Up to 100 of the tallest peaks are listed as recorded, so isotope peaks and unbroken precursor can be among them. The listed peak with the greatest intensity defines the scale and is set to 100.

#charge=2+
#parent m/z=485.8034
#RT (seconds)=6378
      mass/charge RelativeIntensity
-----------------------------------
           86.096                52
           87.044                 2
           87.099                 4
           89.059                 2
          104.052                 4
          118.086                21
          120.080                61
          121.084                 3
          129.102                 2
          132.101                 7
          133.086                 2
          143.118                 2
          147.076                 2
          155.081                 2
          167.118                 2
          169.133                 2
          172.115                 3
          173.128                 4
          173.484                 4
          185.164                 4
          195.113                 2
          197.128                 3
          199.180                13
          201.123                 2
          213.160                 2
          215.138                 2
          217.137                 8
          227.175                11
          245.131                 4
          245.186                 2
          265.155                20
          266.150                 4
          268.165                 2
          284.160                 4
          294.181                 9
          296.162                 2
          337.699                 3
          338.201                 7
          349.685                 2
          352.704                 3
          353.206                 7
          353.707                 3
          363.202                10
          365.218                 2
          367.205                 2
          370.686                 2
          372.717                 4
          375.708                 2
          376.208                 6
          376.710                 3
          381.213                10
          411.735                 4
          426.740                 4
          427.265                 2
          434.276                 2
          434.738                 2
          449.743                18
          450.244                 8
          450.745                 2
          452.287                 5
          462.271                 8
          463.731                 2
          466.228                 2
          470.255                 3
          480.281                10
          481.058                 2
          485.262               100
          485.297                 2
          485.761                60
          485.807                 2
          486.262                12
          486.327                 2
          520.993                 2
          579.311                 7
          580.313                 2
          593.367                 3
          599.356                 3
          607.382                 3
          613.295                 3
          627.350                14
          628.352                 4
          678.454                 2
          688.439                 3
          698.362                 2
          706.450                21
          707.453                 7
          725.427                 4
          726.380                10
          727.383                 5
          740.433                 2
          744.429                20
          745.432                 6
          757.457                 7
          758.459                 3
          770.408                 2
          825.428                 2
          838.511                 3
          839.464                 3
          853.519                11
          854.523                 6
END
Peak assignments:
- y1, 118.086
- y2, 265.155
- y7, 744.429
- b2, 227.175
- b6, 607.382
- b7, 706.450
- b8, 853.519
- b7-H2O, 688.439
- a2, 199.180
- a7, 678.454
- internal PP-CO, 167.118
- internal PV-CO, 169.133
- internal PP, 195.113
- internal PV, 197.128
- internal PVS-H2O, 266.150
- internal PVS, 284.160
- internal PPV, 294.181
- internal PPVS, 381.213
- internal PPVSV, 480.281
- internal PPVSVF, 627.350
- L/I immonium, 86.096
- F immonium, 120.080
- L/I immonium 13C, 87.099
- F immonium 13C, 121.084
- internal PPVSVF 13C, 628.352
- b7 13C, 707.453
- y7 13C, 745.432
- b8 13C, 854.523
Proposed peptides: {"ILPPVSVFV": "98%"}
Modified residues: none
Intensity explained: 44%
Backbone bonds with an ion: 4 of 8
Organism: Homo sapiens
Observed mass: 969.592 Da

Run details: This one is from Homo sapiens. The peptides were not produced by a protease digestion step. The measurements used Orbitrap Fusion as the mass spectrometer and HCD for fragmentation.